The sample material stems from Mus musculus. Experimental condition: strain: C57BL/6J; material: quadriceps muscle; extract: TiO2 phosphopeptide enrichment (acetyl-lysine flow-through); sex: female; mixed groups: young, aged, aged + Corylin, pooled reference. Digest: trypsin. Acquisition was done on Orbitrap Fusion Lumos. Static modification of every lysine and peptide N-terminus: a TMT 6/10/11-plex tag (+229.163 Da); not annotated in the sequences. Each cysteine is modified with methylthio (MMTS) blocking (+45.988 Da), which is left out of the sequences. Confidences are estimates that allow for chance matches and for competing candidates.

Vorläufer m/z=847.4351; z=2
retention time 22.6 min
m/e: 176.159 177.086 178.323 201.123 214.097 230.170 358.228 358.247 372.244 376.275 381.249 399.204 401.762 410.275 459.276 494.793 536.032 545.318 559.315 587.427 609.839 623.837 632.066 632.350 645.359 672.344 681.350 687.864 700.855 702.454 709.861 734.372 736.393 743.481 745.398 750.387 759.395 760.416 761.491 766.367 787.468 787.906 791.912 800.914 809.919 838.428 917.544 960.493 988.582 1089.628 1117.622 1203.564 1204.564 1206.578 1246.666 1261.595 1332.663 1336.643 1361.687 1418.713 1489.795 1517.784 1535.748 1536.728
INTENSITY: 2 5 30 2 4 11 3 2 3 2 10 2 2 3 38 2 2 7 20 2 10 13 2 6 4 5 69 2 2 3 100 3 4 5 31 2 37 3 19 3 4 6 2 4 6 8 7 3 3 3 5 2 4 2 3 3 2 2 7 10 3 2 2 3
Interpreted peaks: 177.086: y2+ +TG | 1336.643: y11+ | 358.228: b1+ +Q | 917.544: b4+ +KSD | 988.582: b5+ +A | 1117.622: b6+ +E | 559.315: b6++ | 1246.666: b7+ +E | 623.837: b7++ | 1361.687: b8+ +D | 681.350: b8++ | 1418.713: b9+ +G | 709.861: b9++ | 1517.784: b10+ +V | 759.395: b10++ | 809.919: b11++ +T | 672.344: b8-H2O++ | 700.855: b9-H2O++ | 750.387: b10-H2O++ | 800.914: b11-H2O++ | 1089.628: a6+ | 1489.795: a10+ | 838.428: precursor-H2O++ | 201.123: internal VT | 230.170: tag ion
Plausible peptides:
* QKSDAEEDGVTG (0.99)
Calculated mass: 1692.8572 Da | Error: -0.9 ppm | Backbone bonds with an ion: 9 of 11 | Taxon: Mus musculus | Cleavage: one end was not made by the enzyme | Order not fixed by the main ion series: K2-D4